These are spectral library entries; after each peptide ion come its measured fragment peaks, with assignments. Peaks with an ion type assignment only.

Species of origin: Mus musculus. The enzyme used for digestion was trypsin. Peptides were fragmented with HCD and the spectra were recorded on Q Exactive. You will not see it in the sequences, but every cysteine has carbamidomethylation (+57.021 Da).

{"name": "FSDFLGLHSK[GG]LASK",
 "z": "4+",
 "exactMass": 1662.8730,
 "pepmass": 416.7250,
 "Mz": [1054.600, 884.493, 747.434, 715.395, 660.405, 657.878, 584.344, 527.803, 518.800, 499.292, 497.202, 490.289, 469.208, 442.750, 433.745, 350.134, 332.123, 318.182, 308.172, 305.181, 263.102, 251.151, 235.107, 234.144, 217.098, 216.134, 207.112, 203.066, 175.072, 147.112, 130.086, 129.102, 120.081],
 "y": [1, 3, 8, 2, 2, 4, 10, 18, 2, 14, 3, 1, 7, 14, 3, 17, 7, 1, 3, 6, 4, 2, 19, 9, 2, 2, 10, 5, 4, 7, 4, 9, 100],
 "assignment": ["y9", "y7", "y6", "y12^2", "y5", "y11^2", "y10^2", "y9^2", "y9-18^2", "y8^2", "b4", "y8-18^2", "a4", "y7^2", "y7-18^2", "b3", "b3-18", "internal-FLG", "internal-GLH", "y3", "internal-DF", "internal-LH", "b2", "y2", "b2-18", "y2-18", "a2", "internal-SD", "internal-SD-28", "y1", "y1-17", "y1-18", "Imm-F"]}
Estimated probability: 0.99

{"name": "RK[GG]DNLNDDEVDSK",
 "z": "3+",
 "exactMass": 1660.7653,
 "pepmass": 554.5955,
 "Mz": [921.379, 904.357, 807.334, 741.400, 724.368, 713.407, 692.309, 628.314, 611.289, 577.280, 514.276, 448.237, 371.202, 360.104, 349.170, 234.144, 216.134, 147.112, 129.102],
 "y": [71, 16, 79, 55, 11, 13, 44, 93, 20, 19, 18, 31, 15, 17, 52, 100, 11, 19, 49],
 "assignment": ["y8", "y8-17", "y7", "b5", "b5-17", "a5", "y6", "b4", "b4-17", "y5", "b3", "y4", "b5^2", "internal-DDE", "y3", "y2", "y2-18", "y1", "y1-18"]}
Estimated probability: 0.99

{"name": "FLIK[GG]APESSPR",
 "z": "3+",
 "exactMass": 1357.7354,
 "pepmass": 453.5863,
 "Mz": [743.365, 672.329, 575.279, 557.268, 549.802, 446.235, 427.265, 356.231, 336.669, 314.182, 272.170, 261.158, 255.146, 243.146, 233.165, 227.175, 199.180, 175.119, 120.081, 102.055],
 "y": [29, 48, 14, 4, 5, 26, 5, 4, 18, 15, 25, 21, 11, 4, 48, 4, 13, 26, 100, 6],
 "assignment": ["y7", "y6", "y5", "y5-18", "y9^2", "y4", "internal-IK[GG]A", "b3-18", "y6^2", "internal-K[GG]A", "y2", "b2", "y2-17", "b2-18", "a2", "internal-LI", "internal-LI-28", "y1", "Imm-F", "Imm-E"]}
Estimated probability: 0.99

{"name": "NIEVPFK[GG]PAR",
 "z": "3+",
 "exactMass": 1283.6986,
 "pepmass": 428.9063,
 "Mz": [829.468, 732.414, 585.342, 487.265, 456.242, 415.237, 366.713, 357.178, 343.208, 326.181, 325.195, 293.176, 246.156, 245.129, 243.134, 229.119, 228.133, 217.134, 215.138, 211.107, 201.123, 200.139, 175.119, 172.108, 120.081, 102.055],
 "y": [31, 15, 15, 20, 3, 100, 4, 13, 100, 4, 2, 8, 7, 3, 10, 3, 18, 18, 2, 8, 47, 74, 19, 23, 22, 13],
 "assignment": ["y6", "y5", "y4", "internal-PFK[GG]", "b4", "y6^2", "y5^2", "b3", "y3", "y3-17", "y3-18", "y4^2", "y2", "internal-PF", "internal-IE", "internal-EV", "b2", "internal-PF-28", "internal-IE-28", "b2-17", "internal-EV-28", "a2", "y1", "y3^2", "Imm-F", "Imm-E"]}
Estimated probability: 0.99